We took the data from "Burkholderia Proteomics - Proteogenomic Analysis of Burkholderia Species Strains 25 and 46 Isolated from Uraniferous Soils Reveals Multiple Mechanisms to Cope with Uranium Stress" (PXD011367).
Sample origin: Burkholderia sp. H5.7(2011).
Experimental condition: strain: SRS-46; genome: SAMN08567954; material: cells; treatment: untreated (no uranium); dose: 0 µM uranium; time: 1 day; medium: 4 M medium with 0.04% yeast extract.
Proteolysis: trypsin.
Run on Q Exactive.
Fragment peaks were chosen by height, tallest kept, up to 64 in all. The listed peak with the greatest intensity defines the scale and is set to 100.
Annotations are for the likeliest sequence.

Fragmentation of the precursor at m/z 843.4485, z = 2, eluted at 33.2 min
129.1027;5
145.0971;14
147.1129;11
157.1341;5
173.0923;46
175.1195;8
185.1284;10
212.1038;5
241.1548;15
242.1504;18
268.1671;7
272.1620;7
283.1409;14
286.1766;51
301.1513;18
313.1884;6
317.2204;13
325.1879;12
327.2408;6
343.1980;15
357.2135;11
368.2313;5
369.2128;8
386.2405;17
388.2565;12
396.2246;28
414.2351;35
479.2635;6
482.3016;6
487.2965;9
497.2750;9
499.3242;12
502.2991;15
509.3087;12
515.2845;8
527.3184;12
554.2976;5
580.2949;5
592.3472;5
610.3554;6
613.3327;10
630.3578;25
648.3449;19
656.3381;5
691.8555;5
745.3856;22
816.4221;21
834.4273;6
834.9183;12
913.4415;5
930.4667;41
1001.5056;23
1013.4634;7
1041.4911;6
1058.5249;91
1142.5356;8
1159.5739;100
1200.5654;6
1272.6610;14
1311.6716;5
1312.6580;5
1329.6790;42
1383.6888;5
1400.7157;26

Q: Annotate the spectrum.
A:
147.1129,y1 +K
317.2204,y3 +GI
388.2565,y4 +A
502.2991,y5 +N
630.3578,y6 +Q
745.3856,y7 +D
816.4221,y8 +A
930.4667,y9 +N
1001.5056,y10 +A
1058.5249,y11 +G
1159.5739,y12 +T
580.2949,y12++
1272.6610,y13 +L
1329.6790,y14 +G
1400.7157,y15 +A
173.0923,b2 +TA
286.1766,b3 +I
357.2135,b4 +A
414.2351,b5 +G
527.3184,b6 +L
129.1027,y1-H2O
613.3327,y6-NH3
913.4415,y9-NH3
1041.4911,y11-NH3
1142.5356,y12-NH3
1311.6716,y14-H2O
1312.6580,y14-NH3
656.3381,y14-H2O++
1383.6888,y15-NH3
691.8555,y15-H2O++
268.1671,b3-H2O
396.2246,b5-H2O
509.3087,b6-H2O
610.3554,b7-H2O
145.0971,a2
386.2405,a5
499.3242,a6
157.1341,internal AI-CO
185.1284,internal AI
242.1504,internal IAG
272.1620,internal GLT
313.1884,internal AIAG
343.1980,internal AGLT

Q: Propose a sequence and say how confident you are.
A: TAIAGLTGANADQNAGIK (0.99)

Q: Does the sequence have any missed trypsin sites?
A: None present.

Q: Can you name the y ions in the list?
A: y1, y3, y4, y5, y6, y7, y8, y9, y10, y11, y12, y13, y14 and y15.